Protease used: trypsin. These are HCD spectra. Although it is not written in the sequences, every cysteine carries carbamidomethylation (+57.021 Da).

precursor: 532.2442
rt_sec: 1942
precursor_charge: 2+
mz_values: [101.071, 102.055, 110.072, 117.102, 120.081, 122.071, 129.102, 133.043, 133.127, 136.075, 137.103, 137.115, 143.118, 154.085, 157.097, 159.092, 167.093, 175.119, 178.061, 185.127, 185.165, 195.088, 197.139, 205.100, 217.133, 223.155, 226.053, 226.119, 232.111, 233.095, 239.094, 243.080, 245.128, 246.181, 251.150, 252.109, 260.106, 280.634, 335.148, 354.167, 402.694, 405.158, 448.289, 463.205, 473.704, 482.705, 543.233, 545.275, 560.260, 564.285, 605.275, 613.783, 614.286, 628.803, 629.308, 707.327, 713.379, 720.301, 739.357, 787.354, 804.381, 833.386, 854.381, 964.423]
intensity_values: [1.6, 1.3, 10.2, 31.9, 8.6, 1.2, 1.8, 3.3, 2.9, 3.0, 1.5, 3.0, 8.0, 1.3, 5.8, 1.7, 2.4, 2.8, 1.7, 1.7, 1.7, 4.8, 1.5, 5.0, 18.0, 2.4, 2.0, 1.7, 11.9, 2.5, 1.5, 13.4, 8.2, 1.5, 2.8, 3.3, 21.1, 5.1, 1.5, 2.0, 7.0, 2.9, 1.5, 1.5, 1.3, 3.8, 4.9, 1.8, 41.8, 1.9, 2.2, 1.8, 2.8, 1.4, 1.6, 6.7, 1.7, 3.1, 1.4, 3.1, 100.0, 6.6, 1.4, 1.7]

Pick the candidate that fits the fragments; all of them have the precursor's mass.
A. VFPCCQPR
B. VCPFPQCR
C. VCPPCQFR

B, that is, VCPFPQCR. The number of matched b and y ions is 6 for A, 11 for B and 8 for C.

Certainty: high
Fragment ions:
- immonium Q, 101.071
- immonium F, 120.081
- immonium C(cam), 133.043
- y1, 175.119
- int PF-CO, 217.133
- int PQ, 226.119
- a2, 232.111
- int PF, 245.128
- b2, 260.106
- y4²⁺, 280.634
- y2, 335.148
- y5²⁺, 354.167
- y6²⁺, 402.694
- int CPF, 405.158
- y3, 463.205
- y7²⁺, 482.705
- y4-NH3, 543.233
- y4, 560.260
- y5, 707.327
- y6-NH3, 787.354
- y6, 804.381